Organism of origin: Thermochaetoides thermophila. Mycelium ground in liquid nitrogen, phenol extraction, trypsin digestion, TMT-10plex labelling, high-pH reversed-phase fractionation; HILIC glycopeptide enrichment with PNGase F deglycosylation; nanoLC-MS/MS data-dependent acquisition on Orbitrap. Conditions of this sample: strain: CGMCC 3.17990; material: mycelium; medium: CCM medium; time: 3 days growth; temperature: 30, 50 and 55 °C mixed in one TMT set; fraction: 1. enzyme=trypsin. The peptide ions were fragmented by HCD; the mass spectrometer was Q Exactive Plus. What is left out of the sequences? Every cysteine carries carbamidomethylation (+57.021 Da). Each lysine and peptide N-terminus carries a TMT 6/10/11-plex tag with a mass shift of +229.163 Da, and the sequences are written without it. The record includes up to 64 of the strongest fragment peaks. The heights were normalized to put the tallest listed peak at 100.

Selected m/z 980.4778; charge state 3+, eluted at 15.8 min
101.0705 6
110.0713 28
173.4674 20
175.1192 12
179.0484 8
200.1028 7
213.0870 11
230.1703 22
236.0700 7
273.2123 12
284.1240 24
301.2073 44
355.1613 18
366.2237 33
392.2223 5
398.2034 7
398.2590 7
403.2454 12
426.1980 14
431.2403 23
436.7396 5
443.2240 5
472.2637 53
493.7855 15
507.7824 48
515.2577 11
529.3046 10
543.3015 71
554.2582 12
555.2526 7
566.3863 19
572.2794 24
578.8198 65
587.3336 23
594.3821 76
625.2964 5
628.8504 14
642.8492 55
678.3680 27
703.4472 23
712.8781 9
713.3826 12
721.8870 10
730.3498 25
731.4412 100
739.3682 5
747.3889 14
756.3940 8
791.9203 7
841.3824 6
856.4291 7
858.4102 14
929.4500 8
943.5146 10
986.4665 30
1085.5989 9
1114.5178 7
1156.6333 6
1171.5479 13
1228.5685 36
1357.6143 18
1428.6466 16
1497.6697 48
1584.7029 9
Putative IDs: {"APPVHPDAAAQASS[Dehydrated]AEGGQGAQSAGPNER": "fair", "APPVHPDAAAQAS[Dehydrated]SAEGGQGAQSAGPNER": "speculative"}
Same sequence; the site is what is uncertain.
Protein: Uncharacterized protein (CTHT_0006400, G0RYE4); Species: Chaetomium thermophilum
Peak labels for the leading candidate: [(175.1192, "y1"), (515.2577, "y4"), (572.2794, "y5"), (730.3498, "y7"), (858.4102, "y8"), (929.4500, "y9"), (986.4665, "y10"), (1114.5178, "y11"), (1171.5479, "y12"), (1228.5685, "y13"), (1357.6143, "y14"), (1428.6466, "y15"), (1497.6697, "y16"), (1584.7029, "y17"), (301.2073, "b1"), (398.2590, "b2"), (594.3821, "b4"), (731.4412, "b5"), (366.2237, "b5^2"), (943.5146, "b7"), (472.2637, "b7^2"), (507.7824, "b8^2"), (1085.5989, "b9"), (543.3015, "b9^2"), (1156.6333, "b10"), (578.8198, "b10^2"), (642.8492, "b11^2"), (678.3680, "b12^2"), (721.8870, "b13^2"), (756.3940, "b14^2"), (791.9203, "b15^2"), (856.4291, "b16^2"), (555.2526, "y5-NH3"), (841.3824, "y8-NH3"), (712.8781, "b13-H2O^2"), (747.3889, "b14-H2O^2"), (273.2123, "a1"), (566.3863, "a4"), (703.4472, "a5"), (200.1028, "int(AQ)"), (213.0870, "int(PD)"), (284.1240, "int(PDA)"), (355.1613, "int(PDAA)"), (426.1980, "int(PDAAA)"), (431.2403, "int(PPVH)"), (554.2582, "int(PDAAAQ)"), (101.0705, "imm(Q)"), (110.0713, "imm(H)"), (230.1703, "tag ion"), (713.3826, "b13-H2O^2 13C")]